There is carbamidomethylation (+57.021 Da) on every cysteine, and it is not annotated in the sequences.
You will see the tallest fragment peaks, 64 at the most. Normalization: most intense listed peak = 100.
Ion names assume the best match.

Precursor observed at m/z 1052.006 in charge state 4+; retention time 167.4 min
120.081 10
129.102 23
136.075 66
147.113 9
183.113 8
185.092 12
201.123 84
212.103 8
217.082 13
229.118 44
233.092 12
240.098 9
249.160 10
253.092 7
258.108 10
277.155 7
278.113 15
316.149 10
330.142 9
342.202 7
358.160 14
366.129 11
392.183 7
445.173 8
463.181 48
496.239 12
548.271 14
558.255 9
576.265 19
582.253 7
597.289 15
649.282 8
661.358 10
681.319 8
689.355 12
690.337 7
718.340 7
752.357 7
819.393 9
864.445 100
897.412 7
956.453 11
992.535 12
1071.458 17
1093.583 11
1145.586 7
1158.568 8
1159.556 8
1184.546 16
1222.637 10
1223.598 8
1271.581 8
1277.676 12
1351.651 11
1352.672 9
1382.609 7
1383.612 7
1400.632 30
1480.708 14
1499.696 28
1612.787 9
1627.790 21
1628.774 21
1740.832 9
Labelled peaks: y1 +K (147.11), y4 +GYE (496.24), y5 +T (597.29), y8 +PGL (864.45), y9 +K (992.54), y10 +T (1093.58), y11 +E (1222.64), y12 +E (1351.65), y13 +E (1480.71), y14 +F (1627.79), y20^2 (1158.57), b2 +DL (229.12), b3 +E (358.16), b5 +QY (649.28), b7 +GI (819.39), b8 +H (956.45), b9 +D (1071.46), b10 +I (1184.55), b11 +S (1271.58), b12 +E (1400.63), b13 +V (1499.70), b14 +I (1612.79), y1-H2O (129.10), b12-H2O (1382.61), b12-NH3 (1383.61), a2 (201.12), internal PS (185.09), internal NP (212.10), internal SE (217.08), internal EQ-H2O (240.10), internal IY-CO (249.16), internal HD (253.09), internal EQ (258.11), internal IY (277.16), internal YN (278.11), internal DIS (316.15), internal EVI (342.20), internal SYD (366.13), internal YDL (392.18), internal PSYD (463.18), internal PSYDL (576.27), internal PSYDLL (689.36), imm. F (120.08), imm. Y (136.08)
Matches:
  DLEQYGIHDISEVIYNPSYDLLFEEETKPGLTGYEK (confidence 99%)
Mods: none
Formula: C191H282N42O65
Calculated monoisotopic mass: 4204.0052 Da
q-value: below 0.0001
From protein: Phosphoenolpyruvate carboxykinase (ATP) (pckA, B4F025)
Organism: Proteus mirabilis
Neutral mass: 4203.995 Da
Order taken from the database: D1-L2, Q4-Y5, G6-I7, Y15-N16, P17-L22, P29-L31, G33-E35

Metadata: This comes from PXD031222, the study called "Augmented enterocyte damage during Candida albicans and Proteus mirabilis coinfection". The study's record names Candida albicans and Proteus mirabilis HI4320. Sample details: strain: HI4320; medium: KBM cell culture medium; treatment: none (unconditioned medium); time: 5 h. Digestion protease: trypsin. The instrument was Q Exactive HF.